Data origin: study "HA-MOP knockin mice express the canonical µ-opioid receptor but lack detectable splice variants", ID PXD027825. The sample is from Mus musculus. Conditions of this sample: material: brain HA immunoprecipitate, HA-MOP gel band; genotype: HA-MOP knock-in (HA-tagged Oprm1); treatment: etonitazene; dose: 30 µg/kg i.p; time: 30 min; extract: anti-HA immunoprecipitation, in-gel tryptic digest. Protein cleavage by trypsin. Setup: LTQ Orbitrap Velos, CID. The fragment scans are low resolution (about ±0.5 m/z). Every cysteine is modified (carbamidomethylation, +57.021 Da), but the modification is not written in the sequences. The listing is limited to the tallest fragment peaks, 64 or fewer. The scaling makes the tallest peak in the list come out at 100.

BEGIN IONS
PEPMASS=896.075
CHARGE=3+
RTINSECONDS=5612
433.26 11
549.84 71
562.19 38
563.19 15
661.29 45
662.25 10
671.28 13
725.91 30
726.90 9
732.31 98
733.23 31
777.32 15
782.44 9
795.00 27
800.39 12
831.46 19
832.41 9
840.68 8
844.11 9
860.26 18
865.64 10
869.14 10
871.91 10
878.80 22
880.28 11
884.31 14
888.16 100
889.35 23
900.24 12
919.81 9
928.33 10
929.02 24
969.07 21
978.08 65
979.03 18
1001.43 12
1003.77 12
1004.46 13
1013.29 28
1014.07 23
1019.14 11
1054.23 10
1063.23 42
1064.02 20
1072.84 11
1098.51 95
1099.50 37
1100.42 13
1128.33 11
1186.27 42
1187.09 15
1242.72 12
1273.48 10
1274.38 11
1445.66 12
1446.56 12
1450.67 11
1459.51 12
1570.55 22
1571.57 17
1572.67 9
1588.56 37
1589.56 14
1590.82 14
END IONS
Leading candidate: TTIPEEEEEEEEE(me)PIGVAVEEER [very low] / TTIPEEEEEEE(me)EEPIGVAVEEER [very low] / TTIPEEEEEEEE(me)EPIGVAVEEER [very low] / TTIPEEEEE(me)EEEEPIGVAVEEER [very low]
These differ only in where the modification sits.
Observed mass: 2685.203 Da
Ion assignments under the best match: y3 +EER 433.26, y4 +E 562.19, y5 +V 661.29, y6 +A 732.31, y7 +V 831.46, y9 +IG 1001.43, y10 +P 1098.51, y10++ 549.84, y18++ 1072.84, y20++ +PE 1186.27, y21++ +I 1242.72, b6 671.28, b7 +E 800.39, b12 1445.66, b13 +E(me) 1588.56, b13++ 795.00, b16++ +PIG 928.33, b17++ +V 978.08, b18++ +A 1013.29, b19++ +V 1063.23, b13-H2O 1570.55, b17-H2O++ 969.07, b18-H2O++ 1004.46, y4 isotope 563.19, y5 isotope 662.25, y6 isotope 733.23, y7 isotope 832.41, y10 isotope 1099.50, b12 isotope 1446.56, b13-H2O isotope 1571.57, b13 isotope 1589.56